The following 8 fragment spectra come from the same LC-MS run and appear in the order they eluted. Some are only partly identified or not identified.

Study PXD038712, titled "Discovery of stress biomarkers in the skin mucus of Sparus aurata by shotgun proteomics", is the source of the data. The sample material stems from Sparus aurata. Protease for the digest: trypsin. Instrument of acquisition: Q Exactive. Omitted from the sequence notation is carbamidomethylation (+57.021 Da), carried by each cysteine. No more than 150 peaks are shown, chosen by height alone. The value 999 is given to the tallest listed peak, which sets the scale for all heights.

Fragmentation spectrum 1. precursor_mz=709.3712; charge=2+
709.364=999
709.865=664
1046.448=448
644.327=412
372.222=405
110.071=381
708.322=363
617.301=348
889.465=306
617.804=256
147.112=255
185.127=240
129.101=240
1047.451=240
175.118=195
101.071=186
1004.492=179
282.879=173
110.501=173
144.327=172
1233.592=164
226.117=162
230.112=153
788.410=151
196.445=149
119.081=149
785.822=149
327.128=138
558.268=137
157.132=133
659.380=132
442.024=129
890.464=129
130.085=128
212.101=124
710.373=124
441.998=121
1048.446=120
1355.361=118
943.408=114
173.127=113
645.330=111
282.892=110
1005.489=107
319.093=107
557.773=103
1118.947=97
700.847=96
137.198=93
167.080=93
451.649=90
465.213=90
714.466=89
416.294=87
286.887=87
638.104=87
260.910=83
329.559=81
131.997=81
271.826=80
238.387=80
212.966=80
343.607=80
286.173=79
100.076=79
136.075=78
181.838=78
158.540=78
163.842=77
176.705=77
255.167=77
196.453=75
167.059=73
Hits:
1. LATQDTENELRK	confident
Error: +4.9 ppm
Explained peaks: 101.071: imm. Q | 129.101: y1-H2O | 130.085: y1-NH3 | 147.112: y1 | 157.132: a2 | 185.127: b2 | 286.173: b3 | 416.294: y3 | 557.773: y9-H2O++ | 558.268: y9-NH3++ | 617.301: y10++ | 617.804: y10++ isotope | 659.380: y5 | 700.847: prec-NH3++ | 709.364: prec++ | 709.865: prec++ isotope | 710.373: prec++ 2nd isotope | 889.465: y7 | 890.464: y7 isotope | 1004.492: y8 | 1005.489: y8 isotope | 1233.592: y10

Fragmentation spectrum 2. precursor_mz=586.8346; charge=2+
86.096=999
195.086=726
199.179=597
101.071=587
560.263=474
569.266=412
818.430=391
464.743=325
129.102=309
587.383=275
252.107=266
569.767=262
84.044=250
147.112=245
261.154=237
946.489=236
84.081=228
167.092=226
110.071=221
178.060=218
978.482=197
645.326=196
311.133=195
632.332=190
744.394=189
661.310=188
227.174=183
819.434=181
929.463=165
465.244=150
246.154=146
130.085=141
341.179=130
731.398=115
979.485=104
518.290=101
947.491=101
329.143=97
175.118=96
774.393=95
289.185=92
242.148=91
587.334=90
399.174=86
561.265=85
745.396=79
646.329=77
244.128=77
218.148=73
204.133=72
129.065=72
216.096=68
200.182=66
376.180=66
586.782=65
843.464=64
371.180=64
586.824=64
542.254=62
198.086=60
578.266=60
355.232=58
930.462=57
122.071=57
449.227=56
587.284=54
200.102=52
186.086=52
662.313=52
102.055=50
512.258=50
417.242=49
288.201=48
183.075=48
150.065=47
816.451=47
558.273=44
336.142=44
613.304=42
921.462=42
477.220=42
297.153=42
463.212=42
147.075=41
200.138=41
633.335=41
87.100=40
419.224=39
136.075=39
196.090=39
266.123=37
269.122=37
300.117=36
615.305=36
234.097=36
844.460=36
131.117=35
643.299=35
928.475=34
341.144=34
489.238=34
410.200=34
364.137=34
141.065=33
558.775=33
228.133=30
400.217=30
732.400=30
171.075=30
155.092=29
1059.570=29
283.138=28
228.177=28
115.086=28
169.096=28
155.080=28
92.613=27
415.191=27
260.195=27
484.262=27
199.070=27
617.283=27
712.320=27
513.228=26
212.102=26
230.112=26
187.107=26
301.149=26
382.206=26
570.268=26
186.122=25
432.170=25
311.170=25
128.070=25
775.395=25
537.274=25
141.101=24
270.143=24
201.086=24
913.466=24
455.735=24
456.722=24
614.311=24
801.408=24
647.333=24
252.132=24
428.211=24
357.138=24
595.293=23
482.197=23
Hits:
1. LLQSVNTQAAK	confident
Error: -1.2 ppm
Explained peaks: 84.044: imm. Q-NH3 | 84.081: imm. K-NH3 | 86.096: imm. L/I | 87.100: imm. L/I isotope | 101.071: imm. Q | 129.102: y1-H2O | 130.085: y1-NH3 | 147.112: y1 | 199.179: a2 | 200.138: y2-H2O | 200.182: a2 isotope | 218.148: y2 | 227.174: b2 | 228.177: b2 isotope | 283.138: internal-SVN-H2O | 289.185: y3 | 301.149: internal-SVN | 355.232: b3 | 400.217: y4-NH3 | 415.191: internal-NTQA | 417.242: y4 | 464.743: y9-H2O++ | 465.244: y9-H2O++ isotope | 518.290: y5 | 615.305: y6-NH3 | 632.332: y6 | 633.335: y6 isotope | 731.398: y7 | 732.400: y7 isotope | 801.408: y8-NH3 | 818.430: y8 | 819.434: y8 isotope | 928.475: y9-H2O | 929.463: y9-NH3 | 930.462: y9-NH3 isotope | 946.489: y9 | 947.491: y9 isotope | 1059.570: y10
Another precursor seems to contribute: GHGFITPSDGGK, charge 2, m/z 586.79; its peaks: 195.086: b2 | 204.133: y2 | 252.107: b3 | 261.154: y3 | 376.180: y4 | 399.174: b4 | 463.212: y5 | 512.258: b5 | 560.263: y6 | 613.304: b6 | 661.310: y7 | 774.393: y8 | 921.462: y9 | 978.482: y10

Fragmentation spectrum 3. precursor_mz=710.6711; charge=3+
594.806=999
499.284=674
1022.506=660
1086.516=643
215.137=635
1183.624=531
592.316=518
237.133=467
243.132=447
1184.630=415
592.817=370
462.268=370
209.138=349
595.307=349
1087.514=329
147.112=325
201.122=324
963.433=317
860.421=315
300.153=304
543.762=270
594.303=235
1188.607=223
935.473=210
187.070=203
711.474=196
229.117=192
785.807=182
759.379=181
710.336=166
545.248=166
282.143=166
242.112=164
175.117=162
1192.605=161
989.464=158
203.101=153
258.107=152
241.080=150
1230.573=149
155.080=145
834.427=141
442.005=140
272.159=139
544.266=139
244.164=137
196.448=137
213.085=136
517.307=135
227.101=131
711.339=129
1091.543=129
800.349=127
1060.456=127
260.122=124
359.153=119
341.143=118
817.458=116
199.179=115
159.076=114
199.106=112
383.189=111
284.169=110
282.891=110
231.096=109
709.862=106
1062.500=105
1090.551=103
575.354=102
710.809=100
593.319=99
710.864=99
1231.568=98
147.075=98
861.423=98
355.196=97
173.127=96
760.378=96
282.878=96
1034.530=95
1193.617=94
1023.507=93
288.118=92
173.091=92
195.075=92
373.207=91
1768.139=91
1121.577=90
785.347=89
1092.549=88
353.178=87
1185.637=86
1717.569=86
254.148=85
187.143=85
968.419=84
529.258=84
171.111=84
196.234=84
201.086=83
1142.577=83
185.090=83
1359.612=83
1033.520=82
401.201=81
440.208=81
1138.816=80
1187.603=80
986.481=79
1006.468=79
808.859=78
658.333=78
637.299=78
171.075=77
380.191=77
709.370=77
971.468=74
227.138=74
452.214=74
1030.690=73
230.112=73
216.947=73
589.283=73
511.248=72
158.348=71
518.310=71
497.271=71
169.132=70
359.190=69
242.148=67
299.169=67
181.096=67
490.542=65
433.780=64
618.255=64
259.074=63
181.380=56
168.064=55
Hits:
1. IETGLQEEGSPETTICTHK	confident
Error: -1.5 ppm
Explained peaks: 147.112: y1 | 215.137: a2 | 242.112: internal-GSP | 243.132: b2 | 254.148: internal-TGL-H2O | 272.159: internal-TGL | 284.169: y2 | 288.118: internal-ETG | 299.169: internal-GLQ | 373.207: a4 | 380.191: y6++ | 383.189: b4-H2O | 401.201: b4 | 543.762: y9++ | 544.266: y9++ isotope | 545.248: y4 | 658.333: y5 | 759.379: y6 | 760.378: y6 isotope | 800.349: y14-NH3++ | 808.859: y14++ | 860.421: y7 | 861.423: y7 isotope | 989.464: y8 | 1086.516: y9 | 1087.514: y9 isotope | 1230.573: y11 | 1231.568: y11 isotope | 1359.612: y12

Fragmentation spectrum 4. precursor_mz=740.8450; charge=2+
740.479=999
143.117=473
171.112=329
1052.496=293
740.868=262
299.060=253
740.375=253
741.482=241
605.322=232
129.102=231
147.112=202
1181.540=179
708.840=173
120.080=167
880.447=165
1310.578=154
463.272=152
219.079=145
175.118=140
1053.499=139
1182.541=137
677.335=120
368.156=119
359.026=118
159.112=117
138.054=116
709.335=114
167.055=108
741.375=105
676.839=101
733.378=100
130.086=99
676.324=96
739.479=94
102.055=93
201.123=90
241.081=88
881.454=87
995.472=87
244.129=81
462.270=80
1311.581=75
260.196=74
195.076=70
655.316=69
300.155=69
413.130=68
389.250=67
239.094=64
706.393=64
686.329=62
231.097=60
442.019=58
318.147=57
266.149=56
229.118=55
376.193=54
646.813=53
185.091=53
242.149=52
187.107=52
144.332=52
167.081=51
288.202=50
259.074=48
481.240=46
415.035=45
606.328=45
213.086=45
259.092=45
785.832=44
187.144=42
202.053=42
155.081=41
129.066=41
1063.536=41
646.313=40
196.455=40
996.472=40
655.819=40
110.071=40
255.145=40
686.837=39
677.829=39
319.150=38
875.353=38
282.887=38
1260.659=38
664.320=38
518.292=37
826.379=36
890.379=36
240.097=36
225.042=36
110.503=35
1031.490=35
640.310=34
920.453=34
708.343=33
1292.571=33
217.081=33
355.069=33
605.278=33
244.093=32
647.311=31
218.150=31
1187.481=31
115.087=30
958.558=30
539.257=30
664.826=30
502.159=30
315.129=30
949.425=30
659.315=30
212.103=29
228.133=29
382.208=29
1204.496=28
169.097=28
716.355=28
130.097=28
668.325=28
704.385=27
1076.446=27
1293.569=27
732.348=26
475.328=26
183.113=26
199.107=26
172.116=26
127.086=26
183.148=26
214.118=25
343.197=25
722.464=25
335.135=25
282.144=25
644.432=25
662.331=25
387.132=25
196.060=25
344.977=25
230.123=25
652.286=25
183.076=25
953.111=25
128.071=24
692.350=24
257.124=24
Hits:
1. AVEEGDFQSETIR	probable
Error: -5.9 ppm
Explained peaks: 102.055: imm. E | 120.080: imm. F | 143.117: a2 | 171.112: b2 | 172.116: b2 isotope | 175.118: y1 | 282.144: b3-H2O | 288.202: y2 | 300.155: b3 | 389.250: y3 | 518.292: y4 | 605.322: y5 | 606.328: y5 isotope | 716.355: y6-NH3 | 733.378: y6 | 880.447: y7 | 881.454: y7 isotope | 995.472: y8 | 996.472: y8 isotope | 1052.496: y9 | 1053.499: y9 isotope | 1181.540: y10 | 1182.541: y10 isotope | 1292.571: y11-H2O | 1293.569: y11-H2O isotope | 1310.578: y11 | 1311.581: y11 isotope

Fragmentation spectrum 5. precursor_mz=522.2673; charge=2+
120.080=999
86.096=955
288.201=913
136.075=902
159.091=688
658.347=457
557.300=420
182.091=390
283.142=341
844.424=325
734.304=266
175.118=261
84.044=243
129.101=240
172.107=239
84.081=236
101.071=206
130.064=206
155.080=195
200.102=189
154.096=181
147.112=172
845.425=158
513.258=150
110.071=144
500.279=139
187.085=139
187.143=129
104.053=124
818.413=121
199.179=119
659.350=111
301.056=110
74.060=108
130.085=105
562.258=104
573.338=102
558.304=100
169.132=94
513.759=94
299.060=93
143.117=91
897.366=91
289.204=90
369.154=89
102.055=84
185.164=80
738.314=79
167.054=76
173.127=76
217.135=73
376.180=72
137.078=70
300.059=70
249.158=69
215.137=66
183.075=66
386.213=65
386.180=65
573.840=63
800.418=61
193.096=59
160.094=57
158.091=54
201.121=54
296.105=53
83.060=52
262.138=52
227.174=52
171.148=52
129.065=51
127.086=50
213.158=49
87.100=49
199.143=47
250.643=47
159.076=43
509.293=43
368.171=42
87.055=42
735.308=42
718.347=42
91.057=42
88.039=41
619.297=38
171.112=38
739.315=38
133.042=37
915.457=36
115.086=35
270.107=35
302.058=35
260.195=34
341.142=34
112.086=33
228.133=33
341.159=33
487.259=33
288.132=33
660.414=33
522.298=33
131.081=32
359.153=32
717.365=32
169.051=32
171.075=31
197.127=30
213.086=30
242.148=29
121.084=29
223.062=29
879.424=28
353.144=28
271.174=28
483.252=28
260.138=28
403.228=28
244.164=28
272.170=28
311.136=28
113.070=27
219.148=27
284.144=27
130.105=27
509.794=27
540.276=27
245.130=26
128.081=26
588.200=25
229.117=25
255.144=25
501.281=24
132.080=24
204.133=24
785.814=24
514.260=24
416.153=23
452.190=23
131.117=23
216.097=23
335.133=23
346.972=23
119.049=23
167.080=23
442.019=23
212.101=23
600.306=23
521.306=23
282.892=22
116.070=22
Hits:
1. QAWTGPDLR	confident
Error: +0.4 ppm
Explained peaks: 74.060: imm. T | 84.044: imm. Q-NH3 | 86.096: imm. L/I | 87.100: imm. L/I isotope | 88.039: imm. D | 101.071: a1 | 112.086: imm. R-NH3 | 127.086: internal-GP-CO | 131.081: internal-TG-CO | 155.080: internal-GP | 158.091: y1-NH3 | 159.076: internal-TG | 159.091: imm. W | 160.094: imm. W isotope | 172.107: a2 | 175.118: y1 | 182.091: b2-H2O | 183.075: b2-NH3 | 200.102: b2 | 201.121: internal-DL-CO | 213.086: internal-PD | 229.117: internal-DL | 250.643: y4++ | 260.138: internal-WT-CO | 270.107: internal-GPD | 271.174: y2-NH3 | 288.132: internal-WT | 288.201: y2 | 289.204: y2 isotope | 368.171: b3-H2O | 369.154: b3-NH3 | 386.180: b3 | 403.228: y3 | 483.252: y4-NH3 | 500.279: y4 | 501.281: y4 isotope | 513.258: prec-H2O++ | 513.759: prec-H2O++ isotope | 514.260: prec-H2O++ 2nd isotope | 540.276: y5-NH3 | 557.300: y5 | 558.304: y5 isotope | 658.347: y6 | 659.350: y6 isotope | 738.314: b7-H2O | 739.315: b7-H2O isotope | 844.424: y7 | 845.425: y7 isotope | 915.457: y8
Another precursor seems to contribute: FYGDWNDK, charge 2, m/z 522.72; its peaks: 147.112: y1 | 262.138: y2 | 311.136: b2 | 376.180: y3 | 562.258: y4 | 734.304: y6 | 897.366: y7

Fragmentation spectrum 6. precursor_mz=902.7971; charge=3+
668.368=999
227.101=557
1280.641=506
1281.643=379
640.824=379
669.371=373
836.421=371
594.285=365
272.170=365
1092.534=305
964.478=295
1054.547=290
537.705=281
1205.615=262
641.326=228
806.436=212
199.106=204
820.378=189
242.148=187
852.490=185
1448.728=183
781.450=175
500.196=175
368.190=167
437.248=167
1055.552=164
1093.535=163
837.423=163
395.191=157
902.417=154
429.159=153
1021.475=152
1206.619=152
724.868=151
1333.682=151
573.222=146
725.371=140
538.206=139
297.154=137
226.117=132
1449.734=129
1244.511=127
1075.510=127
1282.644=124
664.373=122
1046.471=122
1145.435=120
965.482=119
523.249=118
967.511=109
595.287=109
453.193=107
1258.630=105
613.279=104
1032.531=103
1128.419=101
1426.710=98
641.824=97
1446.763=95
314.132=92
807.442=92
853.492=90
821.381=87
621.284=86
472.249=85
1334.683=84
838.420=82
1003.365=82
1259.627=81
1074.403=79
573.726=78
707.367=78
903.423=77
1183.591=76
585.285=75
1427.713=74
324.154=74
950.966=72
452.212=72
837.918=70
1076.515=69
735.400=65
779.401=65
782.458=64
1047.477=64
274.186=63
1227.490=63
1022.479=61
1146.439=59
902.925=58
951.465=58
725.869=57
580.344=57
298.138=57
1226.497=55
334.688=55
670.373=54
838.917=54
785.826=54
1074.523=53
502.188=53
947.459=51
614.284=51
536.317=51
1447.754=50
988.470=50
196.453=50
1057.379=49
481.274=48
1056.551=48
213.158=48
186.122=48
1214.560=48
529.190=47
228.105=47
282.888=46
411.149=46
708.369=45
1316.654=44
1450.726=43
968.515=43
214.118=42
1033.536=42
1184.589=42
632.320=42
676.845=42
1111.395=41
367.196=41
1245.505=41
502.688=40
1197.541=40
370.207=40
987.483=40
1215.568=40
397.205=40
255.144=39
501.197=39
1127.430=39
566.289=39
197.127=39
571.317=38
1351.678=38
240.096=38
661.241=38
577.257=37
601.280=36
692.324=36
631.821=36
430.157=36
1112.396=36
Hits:
1. IVPEPQAAPEPEPAPESDALPVAEPR	probable
Error: +5.4 ppm
Explained peaks: 213.158: b2 | 255.144: y2-NH3 | 272.170: y2 | 297.154: internal-PQA | 298.138: internal-APE | 314.132: internal-PES | 324.154: internal-PEP | 334.688: y6++ | 368.190: internal-PQAA | 395.191: internal-APEP | 397.205: internal-DALP | 429.159: internal-PESD | 452.212: internal-PEPQ | 453.193: internal-PEPE | 472.249: y4 | 500.196: internal-PESDA | 501.197: internal-PESDA isotope | 523.249: internal-PEPQA | 571.317: y5 | 594.285: internal-PEPQAA | 595.287: internal-PEPQAA isotope | 613.279: internal-PESDAL | 614.284: internal-PESDAL isotope | 621.284: internal-PEPEPA | 631.821: y12-H2O++ | 632.320: y12-H2O++ isotope | 640.824: y12++ | 641.326: y12++ isotope | 641.824: y12++ 2nd isotope | 668.368: y6 | 669.371: y6 isotope | 670.373: y6 2nd isotope | 724.868: y14++ | 725.371: y14++ isotope | 725.869: y14++ 2nd isotope | 735.400: b7 | 781.450: y7 | 782.458: y7 isotope | 806.436: b8 | 807.442: b8 isotope | 852.490: y8 | 853.492: y8 isotope | 950.966: y18++ | 951.465: y18++ isotope | 967.511: y9 | 968.515: y9 isotope | 1032.531: b10 | 1033.536: b10 isotope | 1054.547: y10 | 1055.552: y10 isotope | 1056.551: y10 2nd isotope | 1183.591: y11 | 1184.589: y11 isotope | 1258.630: b12 | 1259.627: b12 isotope | 1280.641: y12 | 1281.643: y12 isotope | 1282.644: y12 2nd isotope | 1351.678: y13 | 1426.710: b14 | 1427.713: b14 isotope | 1448.728: y14 | 1449.734: y14 isotope | 1450.726: y14 2nd isotope

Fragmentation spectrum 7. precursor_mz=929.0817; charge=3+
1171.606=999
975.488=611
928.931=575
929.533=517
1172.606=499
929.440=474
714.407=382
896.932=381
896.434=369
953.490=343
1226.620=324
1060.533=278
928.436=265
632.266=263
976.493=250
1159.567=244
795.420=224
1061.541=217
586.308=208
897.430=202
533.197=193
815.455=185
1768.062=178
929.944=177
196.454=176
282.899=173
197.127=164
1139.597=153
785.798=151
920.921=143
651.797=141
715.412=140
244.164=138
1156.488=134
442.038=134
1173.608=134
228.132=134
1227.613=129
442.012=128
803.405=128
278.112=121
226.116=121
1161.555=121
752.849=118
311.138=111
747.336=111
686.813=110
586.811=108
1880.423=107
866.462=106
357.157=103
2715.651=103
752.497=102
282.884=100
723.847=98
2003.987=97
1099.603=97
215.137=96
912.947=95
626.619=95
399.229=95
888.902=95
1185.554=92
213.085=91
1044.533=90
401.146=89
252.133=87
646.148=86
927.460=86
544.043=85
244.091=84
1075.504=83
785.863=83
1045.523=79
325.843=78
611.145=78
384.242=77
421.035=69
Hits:
1. MSDSINVSTCSDDTTPVCTPSLLER	possible
Explained peaks: 357.157: internal-PVC | 399.229: y3-H2O | 586.308: y10++ | 586.811: y10++ isotope | 714.407: y6 | 715.412: y6 isotope | 747.336: b7 | 815.455: y7 | 975.488: y8 | 976.493: y8 isotope | 1171.606: y10 | 1172.606: y10 isotope | 1173.608: y10 2nd isotope

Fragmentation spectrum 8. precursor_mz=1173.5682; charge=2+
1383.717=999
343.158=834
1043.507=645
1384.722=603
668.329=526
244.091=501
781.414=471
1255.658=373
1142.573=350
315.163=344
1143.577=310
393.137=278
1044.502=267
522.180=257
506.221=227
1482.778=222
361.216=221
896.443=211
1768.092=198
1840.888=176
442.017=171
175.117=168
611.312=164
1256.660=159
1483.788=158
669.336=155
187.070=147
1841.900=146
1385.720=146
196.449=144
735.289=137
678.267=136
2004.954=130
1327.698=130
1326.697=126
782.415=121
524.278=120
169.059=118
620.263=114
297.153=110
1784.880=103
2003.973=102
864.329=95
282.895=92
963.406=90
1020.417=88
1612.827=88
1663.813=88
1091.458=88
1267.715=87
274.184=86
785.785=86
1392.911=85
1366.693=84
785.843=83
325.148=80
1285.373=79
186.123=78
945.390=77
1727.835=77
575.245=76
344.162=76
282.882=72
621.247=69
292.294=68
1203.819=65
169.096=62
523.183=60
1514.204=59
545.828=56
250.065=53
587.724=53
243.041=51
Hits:
1. [+42.0106]-SGGVYGGDEVGALVFDIGSYSVR	confident
Error: +1.8 ppm
Explained peaks: 169.059: b2-H2O | 175.117: y1 | 187.070: b2 | 244.091: b3 | 274.184: y2 | 315.163: a4 | 325.148: b4-H2O | 343.158: b4 | 344.162: b4 isotope | 361.216: y3 | 393.137: internal-YGGD | 506.221: b5 | 524.278: y4 | 611.312: y5 | 620.263: b7 | 668.329: y6 | 669.336: y6 isotope | 735.289: b8 | 781.414: y7 | 782.415: y7 isotope | 864.329: b9 | 896.443: y8 | 945.390: b10-H2O | 963.406: b10 | 1020.417: b11 | 1043.507: y9 | 1044.502: y9 isotope | 1091.458: b12 | 1142.573: y10 | 1143.577: y10 isotope | 1255.658: y11 | 1256.660: y11 isotope | 1326.697: y12 | 1327.698: y12 isotope | 1366.693: y13-NH3 | 1383.717: y13 | 1384.722: y13 isotope | 1385.720: y13 2nd isotope | 1482.778: y14 | 1483.788: y14 isotope | 1840.888: y18 | 1841.900: y18 isotope